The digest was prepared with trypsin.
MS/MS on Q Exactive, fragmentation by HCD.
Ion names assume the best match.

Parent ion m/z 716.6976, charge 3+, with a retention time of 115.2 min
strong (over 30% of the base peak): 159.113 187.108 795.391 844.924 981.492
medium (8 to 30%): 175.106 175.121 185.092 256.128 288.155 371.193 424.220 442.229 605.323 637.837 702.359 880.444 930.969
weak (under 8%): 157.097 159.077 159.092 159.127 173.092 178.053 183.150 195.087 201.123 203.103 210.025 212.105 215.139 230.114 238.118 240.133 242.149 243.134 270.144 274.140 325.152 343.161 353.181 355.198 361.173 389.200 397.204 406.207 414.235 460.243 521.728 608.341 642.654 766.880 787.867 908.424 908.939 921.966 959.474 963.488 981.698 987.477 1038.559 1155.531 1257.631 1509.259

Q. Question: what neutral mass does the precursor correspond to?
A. (m/z − 1.00728) × 3 = 2147.071 Da.

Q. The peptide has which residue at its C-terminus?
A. Arginine (R).

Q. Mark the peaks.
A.
157.097: int VG
159.092: immonium W
159.113: a_2
173.092: int TA
175.121: y_1
185.092: int TT-H2O
187.108: b_2
201.123: int VT
203.103: int TT
256.128: int TTA-H2O
270.144: b_3-H2O
274.140: int TTA
288.155: b_3
371.193: b_4-H2O
389.200: b_4
442.229: b_5-H2O
460.243: b_5
605.323: y_4
637.837: y_10^2+
702.359: y_11^2+
766.880: y_12^2+
795.391: y_13^2+
844.924: y_14^2+
880.444: y_15^2+
908.424: y_7
921.966: y_16-H2O^2+
930.969: y_16^2+
981.492: y_17^2+
987.477: b_18^2+
1257.631: y_10-NH3

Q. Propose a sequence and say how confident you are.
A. SVTTAVGEEPLRSSEWMLR, probability 99%